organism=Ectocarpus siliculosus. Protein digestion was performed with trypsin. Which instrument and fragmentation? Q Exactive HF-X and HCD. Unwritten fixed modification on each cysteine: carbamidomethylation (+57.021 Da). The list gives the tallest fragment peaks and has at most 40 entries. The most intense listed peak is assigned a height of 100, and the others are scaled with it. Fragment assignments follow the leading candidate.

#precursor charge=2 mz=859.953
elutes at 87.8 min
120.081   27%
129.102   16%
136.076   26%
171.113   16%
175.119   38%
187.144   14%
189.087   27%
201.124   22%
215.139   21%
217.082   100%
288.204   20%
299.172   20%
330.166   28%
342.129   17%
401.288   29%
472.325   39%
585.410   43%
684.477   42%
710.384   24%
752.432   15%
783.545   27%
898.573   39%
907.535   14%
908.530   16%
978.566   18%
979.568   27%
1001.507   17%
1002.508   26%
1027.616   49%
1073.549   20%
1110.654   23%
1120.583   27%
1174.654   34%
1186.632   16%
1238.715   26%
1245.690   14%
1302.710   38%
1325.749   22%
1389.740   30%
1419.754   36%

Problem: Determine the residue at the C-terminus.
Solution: Arginine (R).

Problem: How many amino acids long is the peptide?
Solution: Peptide length = 16 residues.

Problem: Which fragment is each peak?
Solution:
m/z 175.119: y1
m/z 288.204: y2
m/z 401.288: y3
m/z 472.325: y4
m/z 585.410: y5
m/z 684.477: y6
m/z 783.545: y7
m/z 898.573: y8
m/z 1027.616: y9
m/z 1174.654: y10
m/z 1245.690: y11
m/z 1302.710: y12
m/z 1389.740: y13
m/z 217.082: b2
m/z 330.166: b3
m/z 1110.654: y10-CH4SO
m/z 1238.715: y12-CH4SO
m/z 1325.749: y13-CH4SO
m/z 189.087: a2
m/z 201.124: int(LS)

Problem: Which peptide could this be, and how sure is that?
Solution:
1) SELSGAM(+15.99)EDVVLALIR: almost certain

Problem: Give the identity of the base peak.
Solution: What appears at m/z 217.082 is b2, namely the first 2 residues (SE), charge 1+.

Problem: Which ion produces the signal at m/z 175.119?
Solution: That peak, m/z 175.119, is y1: the last residue (R), charge 1+.

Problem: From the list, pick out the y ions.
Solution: y1, y2, y3, y4, y5, y6, y7, y8, y9, y10, y11, y12 and y13.